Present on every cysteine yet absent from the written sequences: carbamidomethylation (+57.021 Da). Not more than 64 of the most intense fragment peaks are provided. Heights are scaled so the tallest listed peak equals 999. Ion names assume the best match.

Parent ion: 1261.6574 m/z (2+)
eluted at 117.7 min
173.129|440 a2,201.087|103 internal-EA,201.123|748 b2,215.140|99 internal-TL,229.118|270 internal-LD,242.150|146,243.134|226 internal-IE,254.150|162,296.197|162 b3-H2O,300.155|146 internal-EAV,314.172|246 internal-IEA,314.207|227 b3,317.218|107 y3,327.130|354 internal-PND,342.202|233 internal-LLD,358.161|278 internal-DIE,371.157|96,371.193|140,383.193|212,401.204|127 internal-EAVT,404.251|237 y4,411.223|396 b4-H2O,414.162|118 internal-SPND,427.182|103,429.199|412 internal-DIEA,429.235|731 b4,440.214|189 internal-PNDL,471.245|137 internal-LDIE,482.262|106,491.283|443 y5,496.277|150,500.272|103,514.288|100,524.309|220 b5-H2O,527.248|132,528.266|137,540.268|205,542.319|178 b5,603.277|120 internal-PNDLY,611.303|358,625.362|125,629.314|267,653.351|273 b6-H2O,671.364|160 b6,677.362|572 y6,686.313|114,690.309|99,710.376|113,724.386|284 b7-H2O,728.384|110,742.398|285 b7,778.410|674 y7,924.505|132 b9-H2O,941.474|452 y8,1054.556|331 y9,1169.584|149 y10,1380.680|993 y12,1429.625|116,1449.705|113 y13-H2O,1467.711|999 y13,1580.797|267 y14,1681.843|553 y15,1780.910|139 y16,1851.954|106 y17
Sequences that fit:
  SLLDIEAVTLSPNDLYTWSSGIK	0.99
Modified residues: none
Error: +2.0 ppm
Share of listed intensity explained: 81%
Observed mass: 2521.300 Da
Residues whose order the peaks leave open: S1-L2, P12-N13, G21-K23

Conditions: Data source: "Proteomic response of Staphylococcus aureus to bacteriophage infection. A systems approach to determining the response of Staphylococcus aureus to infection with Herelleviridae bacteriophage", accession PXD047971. Source organism: Staphylococcus aureus. Conditions of this sample: strain: SA191REV (sequence type 239); material: cells; medium: LB. Digestion was done with trypsin. Which instrument? Q Exactive HF.